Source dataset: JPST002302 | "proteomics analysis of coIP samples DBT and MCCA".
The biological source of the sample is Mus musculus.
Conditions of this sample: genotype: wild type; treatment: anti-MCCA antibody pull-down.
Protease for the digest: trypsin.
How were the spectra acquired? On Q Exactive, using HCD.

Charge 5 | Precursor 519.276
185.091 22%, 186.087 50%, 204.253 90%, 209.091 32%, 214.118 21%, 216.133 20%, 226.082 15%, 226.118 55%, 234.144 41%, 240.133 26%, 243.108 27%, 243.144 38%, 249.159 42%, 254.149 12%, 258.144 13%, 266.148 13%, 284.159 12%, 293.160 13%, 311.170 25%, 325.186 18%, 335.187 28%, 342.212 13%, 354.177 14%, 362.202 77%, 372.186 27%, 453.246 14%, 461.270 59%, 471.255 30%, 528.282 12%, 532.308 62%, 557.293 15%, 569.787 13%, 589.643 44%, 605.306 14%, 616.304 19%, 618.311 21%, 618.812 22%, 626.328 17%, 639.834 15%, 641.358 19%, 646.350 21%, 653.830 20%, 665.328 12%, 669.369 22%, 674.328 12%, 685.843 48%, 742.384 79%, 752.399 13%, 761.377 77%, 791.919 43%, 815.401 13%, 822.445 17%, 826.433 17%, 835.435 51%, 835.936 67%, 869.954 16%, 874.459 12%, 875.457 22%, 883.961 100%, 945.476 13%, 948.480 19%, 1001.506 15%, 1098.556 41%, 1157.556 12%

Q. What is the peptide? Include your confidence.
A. {"GQGIVNKEPSVIGRPDFEHAVGASK": 0.99}

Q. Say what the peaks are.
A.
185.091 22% int PS, 186.087 50% b2, 204.253 90% ?, 209.091 32% ?, 214.118 21% int VN, 216.133 20% y2-H2O, 226.082 15% b3-NH3, 226.118 55% ?, 234.144 41% y2, 240.133 26% ?, 243.108 27% b3, 243.144 38% int NK, 249.159 42% ?, 254.149 12% ?, 258.144 13% y6-NH3++, 266.148 13% int PSV-H2O, 284.159 12% int PSV, 293.160 13% ?, 311.170 25% ?, 325.186 18% ?, 335.187 28% y7++, 342.212 13% int VNK, 354.177 14% int NKE-H2O, 362.202 77% y4, 372.186 27% int NKE, 453.246 14% b9-H2O++, 461.270 59% y5, 471.255 30% int VNKE, 528.282 12% y15+++, 532.308 62% y6, 557.293 15% y16+++, 569.787 13% ?, 589.643 44% y17+++, 605.306 14% ?, 616.304 19% ?, 618.311 21% ?, 618.812 22% ?, 626.328 17% ?, 639.834 15% ?, 641.358 19% ?, 646.350 21% ?, 653.830 20% ?, 665.328 12% ?, 669.369 22% y7, 674.328 12% ?, 685.843 48% y13++, 742.384 79% y14++, 752.399 13% ?, 761.377 77% ?, 791.919 43% y15++, 815.401 13% ?, 822.445 17% ?, 826.433 17% b8, 835.435 51% y16++, 835.936 67% y16++ isotope, 869.954 16% ?, 874.459 12% ?, 875.457 22% ?, 883.961 100% y17++, 945.476 13% y9, 948.480 19% y18++, 1001.506 15% ?, 1098.556 41% ?, 1157.556 12% y11

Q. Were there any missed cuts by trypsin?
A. After K7; 1 in total.

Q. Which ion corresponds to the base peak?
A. The identity of the m/z 883.961 peak is y17++: the last 17 residues (PSVIGRPDFEHAVGASK), charge 2+.

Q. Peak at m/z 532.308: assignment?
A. The peak at m/z 532.308 is y6: the last 6 residues (AVGASK), charge 1+.

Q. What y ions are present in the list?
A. y2, y4, y5, y6, y7, y9, y11, y13, y14, y15, y16, y17 and y18.